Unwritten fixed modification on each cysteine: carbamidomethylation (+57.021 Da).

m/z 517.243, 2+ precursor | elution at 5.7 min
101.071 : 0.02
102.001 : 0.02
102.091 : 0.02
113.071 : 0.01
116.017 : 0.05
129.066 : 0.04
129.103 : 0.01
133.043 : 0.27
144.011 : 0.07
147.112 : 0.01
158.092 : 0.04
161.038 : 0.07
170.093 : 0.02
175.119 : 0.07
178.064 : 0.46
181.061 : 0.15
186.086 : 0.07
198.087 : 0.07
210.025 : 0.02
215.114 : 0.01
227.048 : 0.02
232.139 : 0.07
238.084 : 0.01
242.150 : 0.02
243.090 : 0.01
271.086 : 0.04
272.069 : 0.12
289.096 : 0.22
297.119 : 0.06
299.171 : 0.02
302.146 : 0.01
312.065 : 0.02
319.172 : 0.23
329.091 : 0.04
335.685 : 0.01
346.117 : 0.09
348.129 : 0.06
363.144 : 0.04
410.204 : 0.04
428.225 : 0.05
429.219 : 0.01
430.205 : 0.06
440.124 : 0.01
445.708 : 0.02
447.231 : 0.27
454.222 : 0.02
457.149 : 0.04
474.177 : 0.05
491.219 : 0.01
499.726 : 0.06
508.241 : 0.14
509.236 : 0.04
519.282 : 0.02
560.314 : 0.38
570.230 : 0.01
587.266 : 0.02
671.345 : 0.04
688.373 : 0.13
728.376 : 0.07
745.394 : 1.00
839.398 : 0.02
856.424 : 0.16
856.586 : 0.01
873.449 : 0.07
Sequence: CQGQLQSGR - 0.90
Molecular formula: C39H68N16O15S | Theoretical neutral mass: 1032.4771 Da | Explained intensity: 70% | Bonds covered: 8 of 8 | Taxon: Homo sapiens | Residues whose order the peaks leave open: none
What each peak is:
101.071 : 0.02 <imm(Q)>
102.001 : 0.02 <none>
102.091 : 0.02 <none>
113.071 : 0.01 <none>
116.017 : 0.05 <none>
129.066 : 0.04 <none>
129.103 : 0.01 <none>
133.043 : 0.27 <a1>
144.011 : 0.07 <none>
147.112 : 0.01 <none>
158.092 : 0.04 <y1-NH3>
161.038 : 0.07 <none>
170.093 : 0.02 <none>
175.119 : 0.07 <y1>
178.064 : 0.46 <none>
181.061 : 0.15 <none>
186.086 : 0.07 <internal-QG>
198.087 : 0.07 <none>
210.025 : 0.02 <none>
215.114 : 0.01 <y2-NH3>
227.048 : 0.02 <none>
232.139 : 0.07 <y2>
238.084 : 0.01 <none>
242.150 : 0.02 <internal-QL>
243.090 : 0.01 <none>
271.086 : 0.04 <b2-H2O>
272.069 : 0.12 <b2-NH3>
289.096 : 0.22 <b2>
297.119 : 0.06 <none>
299.171 : 0.02 <internal-GQL>
302.146 : 0.01 <y3-NH3>
312.065 : 0.02 <none>
319.172 : 0.23 <y3>
329.091 : 0.04 <b3-NH3>
335.685 : 0.01 <y6-H2O²⁺>
346.117 : 0.09 <b3>
348.129 : 0.06 <none>
363.144 : 0.04 <none>
410.204 : 0.04 <none>
428.225 : 0.05 <y8-H2O²⁺>
429.219 : 0.01 <y4-H2O>
430.205 : 0.06 <y4-NH3>
440.124 : 0.01 <none>
445.708 : 0.02 <none>
447.231 : 0.27 <y4>
454.222 : 0.02 <none>
457.149 : 0.04 <b4-NH3>
474.177 : 0.05 <b4>
491.219 : 0.01 <none>
499.726 : 0.06 <none>
508.241 : 0.14 <parent-H2O²⁺>
509.236 : 0.04 <none>
519.282 : 0.02 <none>
560.314 : 0.38 <y5>
570.230 : 0.01 <b5-NH3>
587.266 : 0.02 <b5>
671.345 : 0.04 <y6-NH3>
688.373 : 0.13 <y6>
728.376 : 0.07 <none>
745.394 : 1.00 <y7>
839.398 : 0.02 <none>
856.424 : 0.16 <y8-NH3>
856.586 : 0.01 <none>
873.449 : 0.07 <y8>

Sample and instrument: The sample was obtained from Homo sapiens. Acquired with HCD fragmentation.